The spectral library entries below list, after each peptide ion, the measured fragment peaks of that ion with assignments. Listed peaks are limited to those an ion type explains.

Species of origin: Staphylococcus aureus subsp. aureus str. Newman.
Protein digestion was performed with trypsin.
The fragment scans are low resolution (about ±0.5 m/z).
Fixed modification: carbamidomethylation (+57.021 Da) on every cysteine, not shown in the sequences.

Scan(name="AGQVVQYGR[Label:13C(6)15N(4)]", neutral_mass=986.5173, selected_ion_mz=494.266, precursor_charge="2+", peaks=[(185.1, 3, "y(1)"), (229.2, 3, "a(3)"), (242.2, 5, "y(2)"), (257.1, 16, "b(3)"), (328.3, 8, "a(4)"), (356.3, 12, "b(4)"), (405.3, 17, "y(3)"), (455.3, 25, "b(5)"), (485.0, 100, "precursor-H2O++"), (533.4, 36, "y(4)"), (583.4, 13, "b(6)"), (632.4, 58, "y(5)"), (731.5, 27, "y(6)"), (746.5, 10, "b(7)"), (859.6, 5, "y(7)")])
Confidence: very strong